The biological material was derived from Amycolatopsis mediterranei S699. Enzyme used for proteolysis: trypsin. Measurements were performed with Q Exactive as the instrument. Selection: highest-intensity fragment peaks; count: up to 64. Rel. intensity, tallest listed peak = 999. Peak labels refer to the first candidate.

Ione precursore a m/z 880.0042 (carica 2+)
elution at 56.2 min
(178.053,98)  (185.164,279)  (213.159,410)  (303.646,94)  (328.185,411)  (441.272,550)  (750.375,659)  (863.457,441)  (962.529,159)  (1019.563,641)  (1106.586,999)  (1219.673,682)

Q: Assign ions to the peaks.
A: 750.38 (y(6)), 863.46 (y(7)), 962.53 (y(8)), 1019.56 (y(9)), 1106.59 (y(10)), 1219.67 (y(11)), 213.16 (b(2)), 441.27 (b(4)), 185.16 (a(2)), 328.19 (internal-VLD)

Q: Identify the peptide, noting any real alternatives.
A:
1. LVLDVLSGVLPYEVSR (high, 99%)